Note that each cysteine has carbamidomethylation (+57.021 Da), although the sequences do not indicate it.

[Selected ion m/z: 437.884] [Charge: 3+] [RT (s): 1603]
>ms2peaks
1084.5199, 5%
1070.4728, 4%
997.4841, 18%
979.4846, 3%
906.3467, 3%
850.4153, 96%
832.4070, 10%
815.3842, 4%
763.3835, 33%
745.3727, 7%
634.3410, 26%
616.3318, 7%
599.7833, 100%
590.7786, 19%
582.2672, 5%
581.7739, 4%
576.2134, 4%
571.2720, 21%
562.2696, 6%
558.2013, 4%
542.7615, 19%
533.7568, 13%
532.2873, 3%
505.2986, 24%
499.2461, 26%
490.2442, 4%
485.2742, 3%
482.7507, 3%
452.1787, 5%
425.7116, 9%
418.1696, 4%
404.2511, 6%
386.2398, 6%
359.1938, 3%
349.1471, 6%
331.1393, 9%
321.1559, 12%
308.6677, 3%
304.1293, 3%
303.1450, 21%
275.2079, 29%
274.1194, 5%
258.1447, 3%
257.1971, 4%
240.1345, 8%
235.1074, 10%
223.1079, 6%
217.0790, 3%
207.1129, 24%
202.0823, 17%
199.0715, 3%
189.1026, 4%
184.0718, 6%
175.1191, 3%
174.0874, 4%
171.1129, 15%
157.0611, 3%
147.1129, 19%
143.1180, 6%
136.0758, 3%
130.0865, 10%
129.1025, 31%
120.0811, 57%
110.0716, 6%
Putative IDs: {"IGGSFSEETEKK": "99%"}
Modified residues: none
Share of listed intensity explained: 83%
Taxon: Homo sapiens
Measured neutral mass: 1310.630 Da
Stretches of unproven order: none
Assignments: 147.1129 is y1, 275.2079 is y2, 404.2511 is y3, 505.2986 is y4, 634.3410 is y5, 763.3835 is y6, 850.4153 is y7, 425.7116 is y7^2, 997.4841 is y8, 499.2461 is y8^2, 1084.5199 is y9, 542.7615 is y9^2, 571.2720 is y10^2, 599.7833 is y11^2, 171.1129 is b2, 129.1025 is y1-H2O, 130.0865 is y1-NH3, 257.1971 is y2-H2O, 386.2398 is y3-H2O, 616.3318 is y5-H2O, 308.6677 is y5-H2O^2, 745.3727 is y6-H2O, 832.4070 is y7-H2O, 490.2442 is y8-H2O^2, 533.7568 is y9-H2O^2, 562.2696 is y10-H2O^2, 590.7786 is y11-H2O^2, 143.1180 is a2, 184.0718 is internal GGS-H2O, 202.0823 is internal GGS, 207.1129 is internal SF-CO, 235.1074 is internal SF, 240.1345 is internal EK-H2O, 258.1447 is internal EK, 359.1938 is internal TEK, 120.0811 is immonium F

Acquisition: The sample was obtained from Homo sapiens. The peptide ions were fragmented by HCD.